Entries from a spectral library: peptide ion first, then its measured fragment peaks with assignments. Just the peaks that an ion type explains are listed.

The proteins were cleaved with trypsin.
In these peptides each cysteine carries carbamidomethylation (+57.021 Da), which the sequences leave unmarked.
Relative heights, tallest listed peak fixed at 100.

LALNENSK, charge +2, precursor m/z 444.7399
peak 86.097 29 [Imm-L/I]
peak 129.100 2 [y1-H2O]
peak 157.130 16 [a2]
peak 185.126 27 [b2]
peak 234.144 4 [y2]
peak 244.089 3 [internal-NE]
peak 298.211 4 [b3]
peak 299.167 2 [internal-ALN]
peak 330.175 2 [y3-H2O]
peak 331.157 3 [y3-NH3]
peak 348.184 8 [y3]
peak 352.678 3 [y6++]
peak 357.174 3 [internal-LNE]
peak 388.198 2 [y7++]
peak 459.218 4 [y4-H2O]
peak 460.204 2 [y4-NH3]
peak 477.226 9 [y4]
peak 591.273 40 [y5]
peak 686.342 3 [y6-H2O]
peak 687.331 6 [y6-NH3]
peak 704.361 100 [y6]
peak 758.356 5 [y7-NH3]
peak 775.385 42 [y7]
Assignment confidence: 99%

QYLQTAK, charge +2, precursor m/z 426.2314
peak 84.046 22 [Imm-Q-NH3]
peak 86.099 57 [Imm-L/I]
peak 129.102 34 [y1-H2O]
peak 130.084 36 [y1-NH3]
peak 136.074 22 [Imm-Y]
peak 218.150 54 [y2]
peak 272.157 34 [y5-NH3++]
peak 292.127 22 [b2]
peak 319.199 80 [y3]
peak 377.218 26 [a3]
peak 388.180 38 [b3-NH3]
peak 429.239 25 [y4-H2O]
peak 430.226 100 [y4-NH3]
peak 447.249 91 [y4]
peak 515.260 23 [b4-H2O]
peak 560.348 72 [y5]
Assignment confidence: 95%